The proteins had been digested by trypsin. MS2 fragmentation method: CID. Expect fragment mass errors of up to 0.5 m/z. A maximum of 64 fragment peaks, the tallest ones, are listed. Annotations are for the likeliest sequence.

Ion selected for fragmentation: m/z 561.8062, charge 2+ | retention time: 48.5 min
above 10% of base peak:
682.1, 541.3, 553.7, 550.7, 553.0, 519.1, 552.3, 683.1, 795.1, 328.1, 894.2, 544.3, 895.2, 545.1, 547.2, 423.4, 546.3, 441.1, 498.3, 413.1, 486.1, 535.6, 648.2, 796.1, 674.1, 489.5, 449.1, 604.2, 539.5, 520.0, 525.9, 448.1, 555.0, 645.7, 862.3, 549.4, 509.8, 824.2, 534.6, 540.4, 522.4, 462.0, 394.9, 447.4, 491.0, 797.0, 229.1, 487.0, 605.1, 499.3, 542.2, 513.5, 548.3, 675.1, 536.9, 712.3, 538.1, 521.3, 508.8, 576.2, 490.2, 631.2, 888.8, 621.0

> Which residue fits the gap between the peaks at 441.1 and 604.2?
Spacing 163.1 -> tyrosine (Y), residue mass 163.1.

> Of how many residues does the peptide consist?
A total of 10 residues.

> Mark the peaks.
462.0  y4+
519.1  y5+ +G
682.1  y6+ +Y
795.1  y7+ +I
894.2  y8+ +V
229.1  b2+ +LD
328.1  b3+ +V
441.1  b4+ +I
604.2  b5+ +Y
413.1  a4+
553.0  prec-H2O++
520.0  y5+ 13C
683.1  y6+ 13C
796.1  y7+ 13C

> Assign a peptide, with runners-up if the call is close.
LDVIYGSLDK
Match confidence: 0.95

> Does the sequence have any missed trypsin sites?
Zero.

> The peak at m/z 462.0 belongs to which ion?
m/z 462.0, ion y4+, the last 4 residues (SLDK), charge 1+.